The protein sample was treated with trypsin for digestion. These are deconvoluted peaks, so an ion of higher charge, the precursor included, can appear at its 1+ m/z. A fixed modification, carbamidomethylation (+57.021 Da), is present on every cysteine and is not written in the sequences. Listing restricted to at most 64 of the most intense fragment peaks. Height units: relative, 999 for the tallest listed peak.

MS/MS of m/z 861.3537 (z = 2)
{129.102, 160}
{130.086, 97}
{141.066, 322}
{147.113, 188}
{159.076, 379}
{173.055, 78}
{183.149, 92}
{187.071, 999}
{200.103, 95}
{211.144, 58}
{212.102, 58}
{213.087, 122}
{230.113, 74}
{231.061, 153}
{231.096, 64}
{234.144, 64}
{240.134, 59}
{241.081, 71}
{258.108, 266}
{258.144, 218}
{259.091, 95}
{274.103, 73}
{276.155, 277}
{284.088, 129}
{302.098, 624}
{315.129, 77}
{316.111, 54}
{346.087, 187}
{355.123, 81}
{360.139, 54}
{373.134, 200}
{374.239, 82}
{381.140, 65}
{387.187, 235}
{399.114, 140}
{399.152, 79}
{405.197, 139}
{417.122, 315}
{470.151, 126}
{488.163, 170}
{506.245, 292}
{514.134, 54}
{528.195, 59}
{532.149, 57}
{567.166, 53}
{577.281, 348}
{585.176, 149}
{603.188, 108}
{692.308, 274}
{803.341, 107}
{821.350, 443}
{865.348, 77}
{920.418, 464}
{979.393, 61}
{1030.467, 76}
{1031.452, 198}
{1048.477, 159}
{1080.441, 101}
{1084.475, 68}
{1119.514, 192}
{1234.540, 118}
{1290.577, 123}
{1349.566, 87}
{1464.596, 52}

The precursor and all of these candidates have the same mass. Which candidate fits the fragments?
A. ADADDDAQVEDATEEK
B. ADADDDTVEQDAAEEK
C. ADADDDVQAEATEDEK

A, i.e. ADADDDAQVEDATEEK.

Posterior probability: 0.99
Identified fragments: y1 at 147.113 | y2 at 276.155 | y3 at 405.197 | y4 at 506.245 | y5 at 577.281 | y6 at 692.308 | y7 at 821.350 | y8 at 920.418 | y9 at 1048.477 | y10 at 1119.514 | y11 at 1234.540 | y12 at 1349.566 | y13 at 1464.596 | b2 at 187.071 | b3 at 258.108 | b4 at 373.134 | b5 at 488.163 | b6 at 603.188 | y1-H2O at 129.102 | y1-NH3 at 130.086 | y2-H2O at 258.144 | y3-H2O at 387.187 | y7-H2O at 803.341 | y9-H2O at 1030.467 | y9-NH3 at 1031.452 | b4-H2O at 355.123 | b5-H2O at 470.151 | b6-H2O at 585.176 | a2 at 159.076 | a3 at 230.113 | int. AQ at 200.103 | int. TE-H2O at 213.087 | int. DD at 231.061 | int. TE at 231.096 | int. EE-H2O at 241.081 | int. EE at 259.091 | int. DAD at 302.098 | int. DAQ at 315.129 | int. EDA at 316.111 | int. DDD at 346.087 | int. TEE at 360.139 | int. DADD at 417.122